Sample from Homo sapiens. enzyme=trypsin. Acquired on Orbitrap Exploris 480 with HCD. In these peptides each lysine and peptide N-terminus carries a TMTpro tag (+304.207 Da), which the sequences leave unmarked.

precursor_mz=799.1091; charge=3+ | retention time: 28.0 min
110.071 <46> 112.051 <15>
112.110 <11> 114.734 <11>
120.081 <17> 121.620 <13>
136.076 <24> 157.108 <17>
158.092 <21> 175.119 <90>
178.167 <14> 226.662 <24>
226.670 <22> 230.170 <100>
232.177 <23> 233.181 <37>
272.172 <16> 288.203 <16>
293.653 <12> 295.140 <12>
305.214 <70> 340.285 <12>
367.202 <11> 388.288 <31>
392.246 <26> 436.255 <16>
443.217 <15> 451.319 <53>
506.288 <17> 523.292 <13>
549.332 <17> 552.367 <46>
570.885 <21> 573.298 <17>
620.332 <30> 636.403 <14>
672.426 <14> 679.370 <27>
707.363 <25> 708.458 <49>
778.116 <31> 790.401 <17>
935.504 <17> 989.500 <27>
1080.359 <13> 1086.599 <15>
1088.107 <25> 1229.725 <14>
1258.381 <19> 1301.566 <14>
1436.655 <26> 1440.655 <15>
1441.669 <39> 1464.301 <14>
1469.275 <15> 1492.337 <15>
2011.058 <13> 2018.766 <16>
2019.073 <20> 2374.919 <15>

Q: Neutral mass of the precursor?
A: 2394.305 Da; that is (m/z − 1.00728) times 3.

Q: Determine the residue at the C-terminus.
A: Lysine (K).

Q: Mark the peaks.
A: tag ion (305.214), b1+ (392.246), y1+ (451.319), b2+ (506.288), y2+ (552.367), y5++ (570.885), b3+ (620.332), y6++ (636.403), a4+ (679.370), b4+ (707.363), y4+ (708.458), b5-CH4SO+ (790.401), b7-CH4SO+ (989.500)

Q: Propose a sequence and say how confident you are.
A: SNNSM(ox)AQAMKGVTK (confident)

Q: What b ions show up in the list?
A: b1, b2, b3 and b4.

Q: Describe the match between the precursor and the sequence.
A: The mass error is -5.3 ppm, as the calculated m/z is 799.1133.

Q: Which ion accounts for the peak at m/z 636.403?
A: m/z 636.403 is assigned as y6++, that is, the last 6 residues (MKGVTK), charge 2+.

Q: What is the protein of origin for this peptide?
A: Charged multivesicular body protein 2a (CHMP2A, O43633), residues 95 to 108.